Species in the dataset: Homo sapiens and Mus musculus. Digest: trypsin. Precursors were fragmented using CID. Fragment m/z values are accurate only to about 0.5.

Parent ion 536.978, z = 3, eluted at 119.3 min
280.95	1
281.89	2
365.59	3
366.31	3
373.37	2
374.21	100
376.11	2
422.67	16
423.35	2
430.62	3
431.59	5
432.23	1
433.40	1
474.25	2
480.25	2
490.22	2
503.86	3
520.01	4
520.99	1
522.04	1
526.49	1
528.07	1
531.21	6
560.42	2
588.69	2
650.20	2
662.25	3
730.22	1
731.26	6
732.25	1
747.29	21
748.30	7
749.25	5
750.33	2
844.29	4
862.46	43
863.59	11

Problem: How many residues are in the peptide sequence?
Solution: The peptide is 10 residues long.

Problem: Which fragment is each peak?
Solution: y4++ 374.21 | b6 862.46 | y4 747.29 | b6-H2O++ 422.67 | b6 13C 863.59 | y4 13C 748.30 | b5-H2O 731.26 | b6++ 431.59 | y5++ 430.62 | b5-H2O++ 366.31 | b4 662.25 | y1 376.11 | b5-H2O 13C 732.25

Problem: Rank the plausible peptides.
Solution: (tmt)-FITASLPC(cam)NK(tmt), probability 99%

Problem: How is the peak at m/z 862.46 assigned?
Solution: The identity of the m/z 862.46 peak is b6: the first 6 residues (FITASL), charge 1+.